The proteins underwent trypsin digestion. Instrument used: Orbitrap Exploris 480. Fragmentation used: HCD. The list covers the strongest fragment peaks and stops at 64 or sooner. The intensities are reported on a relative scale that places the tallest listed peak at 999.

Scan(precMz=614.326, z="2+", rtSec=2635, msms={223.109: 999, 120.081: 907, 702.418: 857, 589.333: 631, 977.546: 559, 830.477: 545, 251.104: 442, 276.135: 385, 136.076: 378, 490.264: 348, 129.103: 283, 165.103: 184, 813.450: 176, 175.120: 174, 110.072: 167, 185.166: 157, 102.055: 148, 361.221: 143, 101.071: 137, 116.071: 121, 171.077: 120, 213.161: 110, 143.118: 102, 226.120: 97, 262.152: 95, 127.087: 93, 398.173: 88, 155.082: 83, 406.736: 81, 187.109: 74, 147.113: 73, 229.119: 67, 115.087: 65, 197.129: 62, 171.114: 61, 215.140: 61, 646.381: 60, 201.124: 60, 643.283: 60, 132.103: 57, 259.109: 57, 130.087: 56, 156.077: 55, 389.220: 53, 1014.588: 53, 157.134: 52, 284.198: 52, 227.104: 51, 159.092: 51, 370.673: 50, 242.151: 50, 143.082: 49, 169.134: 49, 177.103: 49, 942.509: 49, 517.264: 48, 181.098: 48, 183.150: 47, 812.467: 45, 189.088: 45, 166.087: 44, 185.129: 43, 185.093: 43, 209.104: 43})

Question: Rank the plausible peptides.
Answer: SYFQLVEVSR (0.99)

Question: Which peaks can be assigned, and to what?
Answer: 101.071 -> imm Q | 102.055 -> imm E | 120.081 -> imm F | 136.076 -> imm Y | 175.120 -> y1+ | 185.166 -> internal LV-CO | 187.109 -> internal VS | 201.124 -> internal VE-CO | 213.161 -> internal LV | 223.109 -> a2+ | 229.119 -> internal VE | 242.151 -> internal QL | 251.104 -> b2+ | 262.152 -> y2+ | 276.135 -> internal FQ | 361.221 -> y3+ | 389.220 -> internal FQL | 398.173 -> b3+ | 406.736 -> y7-H2O++ | 490.264 -> y4+ | 589.333 -> y5+ | 702.418 -> y6+ | 812.467 -> y7-H2O+ | 813.450 -> y7-NH3+ | 830.477 -> y7+ | 977.546 -> y8+

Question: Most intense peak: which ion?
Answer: The peak at m/z 223.109 is assigned to a2+, which represents the first 2 residues (SY), charge 1+, minus CO.

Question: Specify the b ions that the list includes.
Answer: b2 and b3.